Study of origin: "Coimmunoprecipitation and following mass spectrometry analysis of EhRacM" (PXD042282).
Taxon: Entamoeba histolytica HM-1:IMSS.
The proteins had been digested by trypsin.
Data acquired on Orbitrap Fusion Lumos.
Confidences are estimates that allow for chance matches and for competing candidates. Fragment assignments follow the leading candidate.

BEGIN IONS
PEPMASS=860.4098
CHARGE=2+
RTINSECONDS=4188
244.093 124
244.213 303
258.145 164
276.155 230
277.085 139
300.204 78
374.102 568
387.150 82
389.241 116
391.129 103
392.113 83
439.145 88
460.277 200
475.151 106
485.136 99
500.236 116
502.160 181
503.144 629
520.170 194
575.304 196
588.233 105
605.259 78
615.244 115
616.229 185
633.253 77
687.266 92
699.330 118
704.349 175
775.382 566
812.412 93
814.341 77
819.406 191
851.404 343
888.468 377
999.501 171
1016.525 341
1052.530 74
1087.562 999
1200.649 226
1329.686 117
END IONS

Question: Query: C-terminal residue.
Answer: K, that is, lysine.

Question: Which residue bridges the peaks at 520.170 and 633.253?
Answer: Delta = 113.083; match: leucine or isoleucine (L/I) (residue mass 113.084).

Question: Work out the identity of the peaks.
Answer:
- y2, 276.155
- y3, 389.241
- y4, 460.277
- y5, 575.304
- y6, 704.349
- y7, 775.382
- y8, 888.468
- y9, 1016.525
- y10, 1087.562
- y11, 1200.649
- y12, 1329.686
- b2, 244.093
- b3, 391.129
- b4, 520.170
- b5, 633.253
- y2-H2O, 258.145
- y9-NH3, 999.501
- b3-NH3, 374.102
- b4-H2O, 502.160
- b4-NH3, 503.144
- b5-H2O, 615.244
- b5-NH3, 616.229
- b6-NH3, 687.266
- b7-H2O, 814.341
- a5, 605.259
- p-H2O²⁺, 851.404
- internal-M(ox)E, 277.085
- internal-AEDA, 387.150
- internal-DM(ox)E, 392.113

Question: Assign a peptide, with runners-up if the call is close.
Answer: QDM(ox)EIAQIAEDAIEK
Confidence: very high

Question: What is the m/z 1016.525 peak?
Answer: Ion y9 is the peak at m/z 1016.525: the last 9 residues (QIAEDAIEK), charge 1+.

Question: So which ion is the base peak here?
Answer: What appears at m/z 1087.562 is y10, namely the last 10 residues (AQIAEDAIEK), charge 1+.

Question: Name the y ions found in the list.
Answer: y2, y3, y4, y5, y6, y7, y8, y9, y10, y11 and y12.

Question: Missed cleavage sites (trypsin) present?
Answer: None.